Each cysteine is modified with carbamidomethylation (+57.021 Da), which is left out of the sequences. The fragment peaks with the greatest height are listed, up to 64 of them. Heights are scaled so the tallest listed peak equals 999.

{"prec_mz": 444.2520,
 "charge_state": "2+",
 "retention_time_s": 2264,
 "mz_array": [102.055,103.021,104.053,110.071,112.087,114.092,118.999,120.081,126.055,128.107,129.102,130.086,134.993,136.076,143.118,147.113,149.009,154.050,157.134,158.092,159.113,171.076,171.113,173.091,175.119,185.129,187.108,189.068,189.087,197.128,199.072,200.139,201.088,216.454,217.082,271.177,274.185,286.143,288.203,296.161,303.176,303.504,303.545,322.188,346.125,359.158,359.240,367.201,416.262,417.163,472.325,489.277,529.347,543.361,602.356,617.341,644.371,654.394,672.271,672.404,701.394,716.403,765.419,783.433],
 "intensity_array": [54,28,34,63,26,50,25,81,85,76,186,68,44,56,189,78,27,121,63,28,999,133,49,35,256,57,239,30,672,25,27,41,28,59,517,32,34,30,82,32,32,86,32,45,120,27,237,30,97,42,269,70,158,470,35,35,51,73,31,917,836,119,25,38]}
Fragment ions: y1 +R = 175.119, y2 +Q = 303.176, y3 +I = 416.262, y4 +I = 529.347, y5 +D = 644.371, y6 +G = 701.394, b2 +SV = 187.108, b4 +GD = 359.158, y1-NH3 = 158.092, y7-NH3 = 783.433, a2 = 159.113, R-NH3 immonium = 112.087
First choice: SVGDIIQR
Probability: 0.99
Precursor mass error: +2.5 ppm
Backbone bonds with an ion: 6 of 7
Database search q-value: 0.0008
Stretches of unproven order: S1-V2
Apparently also in the isolation window: SEEALALR, 2+, precursor 444.74. Ions: b2 = 217.082, y2 = 288.203, b3 = 346.125, y3 = 359.240, b4 = 417.163, y4 = 472.325, y5 = 543.361, y6 = 672.404

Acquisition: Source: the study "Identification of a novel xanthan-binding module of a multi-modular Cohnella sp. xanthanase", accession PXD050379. Material from Cohnella sp. was analysed. Protein digestion was performed with trypsin. The spectra come from Q Exactive HF, and fragmentation was by HCD.